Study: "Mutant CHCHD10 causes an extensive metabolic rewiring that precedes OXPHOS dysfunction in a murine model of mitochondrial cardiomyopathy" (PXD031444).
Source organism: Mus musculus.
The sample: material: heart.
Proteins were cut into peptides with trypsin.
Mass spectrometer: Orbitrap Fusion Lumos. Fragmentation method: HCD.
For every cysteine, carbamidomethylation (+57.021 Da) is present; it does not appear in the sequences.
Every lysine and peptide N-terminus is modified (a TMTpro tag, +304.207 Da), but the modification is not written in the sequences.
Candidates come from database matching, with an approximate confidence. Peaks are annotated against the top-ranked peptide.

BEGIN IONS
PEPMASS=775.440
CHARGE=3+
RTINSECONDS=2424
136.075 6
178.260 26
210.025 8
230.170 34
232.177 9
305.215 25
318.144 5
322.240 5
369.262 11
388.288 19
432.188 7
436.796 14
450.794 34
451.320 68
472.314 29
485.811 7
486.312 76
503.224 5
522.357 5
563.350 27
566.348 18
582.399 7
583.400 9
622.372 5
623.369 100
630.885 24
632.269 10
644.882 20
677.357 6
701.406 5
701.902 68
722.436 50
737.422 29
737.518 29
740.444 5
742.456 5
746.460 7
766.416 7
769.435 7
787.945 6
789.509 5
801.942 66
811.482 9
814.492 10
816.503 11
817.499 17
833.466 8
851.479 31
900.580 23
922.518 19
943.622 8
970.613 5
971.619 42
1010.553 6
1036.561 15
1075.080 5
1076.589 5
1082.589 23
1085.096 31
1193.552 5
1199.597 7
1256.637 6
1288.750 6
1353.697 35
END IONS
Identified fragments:
623.369  y3+
486.312  b3++
451.320  y1+
701.902  b7++
801.942  b9++
722.436  y4+
971.619  b3+
1353.697  y10+
450.794  b2++
851.479  y5+
737.518  b1+
737.422  b8++
563.350  b5++
305.215  whole tag
900.580  b2+
644.882  b6++
922.518  y6+
566.348  y2+
1036.561  y7+
369.262  b1++
632.269  int(PGYNAE)
833.466  y5-H2O+
943.622  a3+
769.435  precursor-H2O+++
432.188  int(PGYN)
136.075  imm. Y
1288.750  b6+
677.357  y10++
1256.637  y9+
318.144  int(PGY)
503.224  int(PGYNA)
Sequence: KYAPGYNAEVGDK, firm
Elemental formula: C87[13C]21H169N19[15N]6O30; Theoretical neutral mass: 2323.2994 Da; Intensity explained: 70%; Backbone bonds with an ion: 12 of 12; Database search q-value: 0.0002; Residues the ladder does not order: none